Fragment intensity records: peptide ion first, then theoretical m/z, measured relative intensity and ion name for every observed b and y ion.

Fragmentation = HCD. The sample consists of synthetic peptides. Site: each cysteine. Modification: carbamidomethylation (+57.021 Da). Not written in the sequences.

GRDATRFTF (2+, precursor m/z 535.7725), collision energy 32
'857.415' '1000' (y(7))
'742.388' '600' (y(6))
'671.351' '270' (y(5))
'657.343' '30' (b(6))
'570.303' '110' (y(4))
'507.262' '80' (y(8)^2)
'501.242' '160' (b(5))
'453.233' '350' (b(8)^2)
'414.202' '40' (y(3))
'402.709' '160' (b(7)^2)
'400.194' '100' (b(4))
'329.175' '560' (b(6)^2)
'267.134' '480' (y(2))
'214.130' '260' (b(2))
'166.086' '810' (y(1))

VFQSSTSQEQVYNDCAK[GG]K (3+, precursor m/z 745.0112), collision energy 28
'1583.712' '30' (y(12))
'1496.680' '30' (y(11))
'1368.621' '130' (y(10))
'1239.579' '170' (y(9))
'1122.506' '80' (b(10))
'1111.520' '340' (y(8))
'1067.479' '100' (y(17)^2)
'1012.452' '1000' (y(7))
'994.448' '300' (b(9))
'993.945' '220' (y(16)^2)
'929.915' '540' (y(15)^2)
'886.399' '200' (y(14)^2)
'865.405' '60' (b(8))
'849.388' '560' (y(6))
'842.883' '110' (y(13)^2)
'792.360' '150' (y(12)^2)
'748.844' '50' (y(11)^2)
'735.345' '290' (y(5))
'684.814' '50' (y(10)^2)
'620.318' '190' (y(4))
'549.267' '20' (b(5))
'506.729' '130' (y(7)^2)
'462.235' '70' (b(4))
'460.288' '80' (y(3))
'425.198' '30' (y(6)^2)
'389.251' '150' (y(2))
'375.203' '210' (b(3))
'310.663' '20' (y(4)^2)
'247.144' '390' (b(2))
'147.113' '120' (y(1))

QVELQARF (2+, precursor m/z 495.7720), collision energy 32
'862.478' '90' (y(7))
'763.410' '1000' (y(6))
'634.367' '500' (y(5))
'521.283' '510' (y(4))
'413.233' '300' (b(7)^2)
'393.224' '370' (y(3))
'322.187' '150' (y(2))
'166.086' '460' (y(1))

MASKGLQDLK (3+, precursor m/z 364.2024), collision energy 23
'801.483' '20' (y(7))
'673.388' '180' (y(6))
'616.366' '20' (y(5))
'503.282' '30' (y(4))
'480.280' '1000' (y(9)^2)
'444.761' '290' (y(8)^2)
'416.205' '40' (b(8)^2)
'401.245' '90' (y(7)^2)
'375.224' '20' (y(3))
'260.197' '370' (y(2))
'203.085' '60' (b(2))
'147.113' '80' (y(1))

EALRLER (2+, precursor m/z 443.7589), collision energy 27
'712.399' '770' (b(6))
'686.431' '20' (y(5))
'583.356' '70' (b(5))
'573.347' '20' (y(4))
'470.272' '110' (b(4))
'417.246' '410' (y(3))
'379.238' '1000' (y(6)^2)
'343.719' '70' (y(5)^2)
'304.162' '130' (y(2))
'287.177' '60' (y(4)^2)
'201.087' '120' (b(2))
'175.119' '950' (y(1))

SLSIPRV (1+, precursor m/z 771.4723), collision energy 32
'654.393' '583' (b(6))
'571.356' '167' (y(5))
'484.324' '208' (y(4))
'401.239' '125' (b(4))
'371.240' '1000' (y(3))
'288.155' '1000' (b(3))
'201.123' '375' (b(2))